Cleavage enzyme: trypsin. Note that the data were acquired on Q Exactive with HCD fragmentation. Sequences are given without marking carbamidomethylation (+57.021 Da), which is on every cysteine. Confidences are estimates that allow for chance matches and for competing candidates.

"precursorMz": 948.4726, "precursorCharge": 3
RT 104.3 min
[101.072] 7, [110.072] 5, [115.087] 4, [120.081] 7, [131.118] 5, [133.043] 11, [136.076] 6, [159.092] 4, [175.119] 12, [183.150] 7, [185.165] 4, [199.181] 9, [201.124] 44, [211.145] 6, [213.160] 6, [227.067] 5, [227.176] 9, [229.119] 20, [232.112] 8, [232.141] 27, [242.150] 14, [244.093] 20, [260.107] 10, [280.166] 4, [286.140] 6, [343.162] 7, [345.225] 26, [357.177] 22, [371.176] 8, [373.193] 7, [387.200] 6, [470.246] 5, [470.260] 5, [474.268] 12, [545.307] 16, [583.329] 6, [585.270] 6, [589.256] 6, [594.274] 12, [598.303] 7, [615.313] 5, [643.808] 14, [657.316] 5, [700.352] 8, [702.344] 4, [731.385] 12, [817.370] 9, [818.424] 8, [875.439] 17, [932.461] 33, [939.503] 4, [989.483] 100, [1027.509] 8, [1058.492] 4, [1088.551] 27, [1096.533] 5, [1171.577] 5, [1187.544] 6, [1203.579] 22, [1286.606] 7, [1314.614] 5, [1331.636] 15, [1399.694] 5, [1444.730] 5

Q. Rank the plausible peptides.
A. DIGSK(gg)SDPLCVLLQDVGGGSWAELGR 99%

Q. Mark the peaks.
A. 989.483: y10, 201.124: a2, 932.461: y9, 1088.551: y11, 232.141: y2, 345.225: y3, 1203.579: y12, 357.177: internal-LQD, 244.093: internal-QD, 229.119: b2, 875.439: y8, 545.307: y5, 1331.636: y13, 242.150: internal-LQ, 643.808: b11^2, 731.385: y6, 594.274: b10^2, 175.119: y1, 474.268: y4, 133.043: immonium C(cam), 260.107: internal-CV, 817.370: b7, 227.176: internal-LL, 199.181: internal-LL-CO, 1027.509: b9, 818.424: y7, 232.112: internal-CV-CO, 700.352: b12^2, 371.176: internal-PLC, 183.150: internal-PL-CO, 1286.606: b11, 373.193: internal-LCV, 343.162: b6-NH3^2, 101.072: immonium Q, 585.270: b10-H2O^2, 1187.544: b10, 211.145: internal-PL, 286.140: b3, 213.160: internal-VL, 583.329: internal-PLCVL, 387.200: internal-GSK(gg), 470.260: internal-LLQD, 1314.614: y13-NH3, 657.316: y13-H2O^2, 615.313: b5, 1444.730: y14, 1399.694: b12, 470.246: internal-PLCV, 185.165: internal-VL-CO, 159.092: immonium W, 702.344: b6

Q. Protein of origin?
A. Copine-1 (CPNE1, Q99829), residues 21 to 46.

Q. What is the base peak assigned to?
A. Ion y10 is the peak at m/z 989.483: the last 10 residues (GGGSWAELGR), charge 1+.